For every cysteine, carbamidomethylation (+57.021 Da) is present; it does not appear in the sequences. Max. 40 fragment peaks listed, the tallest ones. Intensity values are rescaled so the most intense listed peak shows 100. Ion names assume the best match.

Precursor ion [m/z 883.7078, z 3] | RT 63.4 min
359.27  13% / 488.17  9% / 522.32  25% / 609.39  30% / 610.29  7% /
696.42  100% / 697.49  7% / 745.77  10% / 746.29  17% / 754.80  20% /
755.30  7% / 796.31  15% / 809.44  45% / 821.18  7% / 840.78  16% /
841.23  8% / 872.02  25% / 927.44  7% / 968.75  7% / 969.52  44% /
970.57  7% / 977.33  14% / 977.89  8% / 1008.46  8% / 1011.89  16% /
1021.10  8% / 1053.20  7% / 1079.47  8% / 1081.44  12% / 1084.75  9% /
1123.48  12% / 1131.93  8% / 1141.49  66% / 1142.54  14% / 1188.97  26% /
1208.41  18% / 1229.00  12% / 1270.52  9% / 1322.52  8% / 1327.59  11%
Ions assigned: 359.27 y3 +ALR; 522.32 y4 +Y; 609.39 y5 +S; 696.42 y6 +S; 809.44 y7 +L; 969.52 y8 +C; 1141.49 y10 +GD; 1270.52 y11 +E; 1327.59 y12 +G; 821.18 y15++ +AEN; 927.44 y17++ +PD; 1053.20 y19++ +NH; 1081.44 y20++ +G; 1131.93 y21++ +T; 1188.97 y22++ +N; 488.17 b5; 796.31 b8 +GNH; 1008.46 b10 +PD; 1079.47 b11 +A; 1208.41 b12 +E; 1322.52 b13 +N; 754.80 b15++ +GE; 840.78 b17++ +GD; 977.33 b19++ +CL; 1021.10 b20++ +S; 745.77 b15-H2O++; 1011.89 b20-H2O++; 1229.00 b24-H2O++; 610.29 y5 isotope; 697.49 y6 isotope; 970.57 y8 isotope; 1142.54 y10 isotope
Top hit: SGQNTGNHPDAENGEGDCLSSYALR
Confidence: 99%
Competing matches: none in contention
Modifications: only the fixed ones | Elemental formula: C105H161N35O44S | Monoisotopic mass: 2648.1157 Da | Matched intensity: 87% | Bond coverage: 17 of 24 | From protein: SET domain-containing protein (AB1Y20_000457, A0AB34K934) | Residues: 88-112 | Taxon: Prymnesium parvum | Residues whose order the peaks leave open: S1-Q3, N7-H8, P9-D10, G16-D17, A23-R25

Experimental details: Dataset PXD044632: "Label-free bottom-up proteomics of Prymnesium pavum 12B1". Species sampled: Prymnesium parvum. Sample conditions: strain: 12B1; material: lyophilized cell pellet; extract: tryptic peptides (urea/SDS lysate). Enzymatic digestion was performed using trypsin. Acquisition details: instrument Orbitrap Fusion, fragmentation CID. Fragment tolerance: 0.5 m/z.